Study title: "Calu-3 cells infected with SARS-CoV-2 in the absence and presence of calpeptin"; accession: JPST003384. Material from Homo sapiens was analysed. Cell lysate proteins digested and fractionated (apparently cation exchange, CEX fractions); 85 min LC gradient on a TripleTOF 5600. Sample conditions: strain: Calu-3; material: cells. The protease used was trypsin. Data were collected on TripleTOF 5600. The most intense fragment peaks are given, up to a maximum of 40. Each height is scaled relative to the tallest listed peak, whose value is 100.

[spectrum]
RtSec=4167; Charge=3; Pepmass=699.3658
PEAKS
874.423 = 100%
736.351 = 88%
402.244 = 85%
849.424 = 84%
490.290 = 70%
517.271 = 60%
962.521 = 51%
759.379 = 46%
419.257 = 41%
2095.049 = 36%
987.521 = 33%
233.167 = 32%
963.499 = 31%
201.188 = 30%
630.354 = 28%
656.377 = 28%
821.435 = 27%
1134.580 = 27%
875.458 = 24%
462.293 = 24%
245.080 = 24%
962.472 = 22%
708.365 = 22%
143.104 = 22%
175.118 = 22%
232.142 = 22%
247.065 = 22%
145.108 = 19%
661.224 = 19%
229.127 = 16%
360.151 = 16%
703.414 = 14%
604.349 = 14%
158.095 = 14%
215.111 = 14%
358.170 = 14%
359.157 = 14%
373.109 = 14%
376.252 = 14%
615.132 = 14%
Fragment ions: y1-NH3 at 158.10 | y1 at 175.12 | y2-NH3 at 215.11 | y2 at 232.14 | y4 at 402.24 | b1 at 419.26 | a2 at 462.29 | b2 at 490.29 | y5 at 517.27 | y6 at 630.35 | b4 at 736.35 | b5 at 849.42 | y8 at 874.42 | b6 at 962.52 | y9 at 987.52 | y10 at 1134.58
Call: [iTRAQ8plex]-NAPC[Methylthio]ILFIDEIDAVGR, almost certain, 99%
Modifications: an iTRAQ 8-plex tag on the N-terminus and methylthio (MMTS) blocking on C4
Calculated mass: 2095.0749 Da
Precursor error: +0.3 ppm
Matched intensity: 59%
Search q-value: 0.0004
Protein: Mitochondrial inner membrane m-AAA protease component AFG3L2 (AFG3L2, Q9Y4W6)
Taxon: Homo sapiens
Neutral mass: 2095.076 Da